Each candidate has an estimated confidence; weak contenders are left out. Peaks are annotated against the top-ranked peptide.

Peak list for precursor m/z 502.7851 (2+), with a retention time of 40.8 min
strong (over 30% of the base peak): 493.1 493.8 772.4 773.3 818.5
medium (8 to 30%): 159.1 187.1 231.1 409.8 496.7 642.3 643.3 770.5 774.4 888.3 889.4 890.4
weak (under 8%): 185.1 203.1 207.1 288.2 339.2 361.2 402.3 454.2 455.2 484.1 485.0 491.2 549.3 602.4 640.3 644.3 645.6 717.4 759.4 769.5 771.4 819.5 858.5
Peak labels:
ion	m/z
a2	159.1
b2	187.1
b3	288.2
y4	402.3
y8 2+	409.8
prec-H2O 2+	493.8
y6	602.4
b7-H2O	642.3
y7	717.4
b8	759.4
y8	818.5
y8 iso1	819.5
b9	858.5
Plausible peptides: {"SVTDSLGVVK": "very high"}
Molecular formula: C43H77N11O16 | Precursor mass error: +0.7 ppm | Bonds covered: 6 of 9 | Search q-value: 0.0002 | Organism: Clostridioides difficile | Order not fixed by the main ion series: S1-V2, S5-L6, G7-V8

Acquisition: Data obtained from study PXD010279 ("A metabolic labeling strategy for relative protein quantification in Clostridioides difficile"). The sample comes from Clostridioides difficile 630. The sample: strain: 630Δerm; material: cells; extract: cytosolic protein fraction; medium: brain heart infusion (BHI) complex medium; time: late exponential phase; internal standard: 15N-labelled cells grown on 15N-CDCM. The digesting enzyme was trypsin. Data were collected with CID fragmentation on LTQ Orbitrap Velos. Fragment tolerance: 0.5 m/z.